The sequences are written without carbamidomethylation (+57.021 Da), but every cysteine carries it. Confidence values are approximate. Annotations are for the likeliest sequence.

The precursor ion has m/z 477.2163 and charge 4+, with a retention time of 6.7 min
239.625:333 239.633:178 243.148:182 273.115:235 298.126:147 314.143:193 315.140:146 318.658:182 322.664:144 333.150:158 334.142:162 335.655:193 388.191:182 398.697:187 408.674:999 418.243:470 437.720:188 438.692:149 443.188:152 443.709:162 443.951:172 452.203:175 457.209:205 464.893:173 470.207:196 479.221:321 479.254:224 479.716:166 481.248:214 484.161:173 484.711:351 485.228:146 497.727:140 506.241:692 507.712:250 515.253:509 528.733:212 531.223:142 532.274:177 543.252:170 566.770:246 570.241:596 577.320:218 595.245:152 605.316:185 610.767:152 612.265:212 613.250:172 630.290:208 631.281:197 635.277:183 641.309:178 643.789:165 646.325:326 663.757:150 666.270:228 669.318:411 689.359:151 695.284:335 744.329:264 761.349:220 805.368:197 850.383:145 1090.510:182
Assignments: 418.24 is y3, 532.27 is y4, 646.33 is y5, 761.35 is y6, 437.72 is y7++, 1090.51 is y9, 570.24 is b4, 669.32 is b5, 408.67 is b6++, 452.20 is b7++, 273.12 is y2-NH3, 515.25 is y4-NH3, 744.33 is y6-NH3, 610.77 is y10-NH3++, 506.24 is b4-CH4SO, 605.32 is b5-CH4SO, 443.19 is b7-H2O++, 507.71 is b8-H2O++, 334.14 is int VM(+15.99)S
Peptide matches:
1. M(+15.99)REHVM(+15.99)SEIDNNKDR, 99%
Modifications: oxidation on M1 and oxidation on M6; Chemical formula: C74H124N26O29S2; Monoisotopic mass: 1904.8469 Da; Mass error: -5.7 ppm; Backbone bonds with an ion: 9 of 14; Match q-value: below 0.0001; Source protein: Nucleobindin-2 (Nucb2, P81117); Organism: Mus musculus; Precursor neutral mass: 1904.836 Da; Order not shown by the fragments: M1-H4, K13-R15

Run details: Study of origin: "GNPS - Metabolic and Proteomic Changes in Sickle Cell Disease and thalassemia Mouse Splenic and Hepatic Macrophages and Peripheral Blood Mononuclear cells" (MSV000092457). The sample was obtained from Mus musculus. The study asks how macrophage metabolism and proteome are reprogrammed in two mouse models of beta-globin disorders: Berkeley sickle cell mice (Berk-ss) and beta-thalassemia mice (Hbbth3/+). Both are compared with background C57BL6/J mice. Spleen macrophages, liver macrophages and peripheral blood mononuclear cells were profiled by metabolomics and proteomics. Conditions of this sample: material: spleen macrophages; health: beta-thalassemia; genotype: Hbbth3/+ (heterozygous beta1/beta2 globin deletion). Digested with trypsin. The mass spectrometer used for acquisition was timsTOF Pro 2.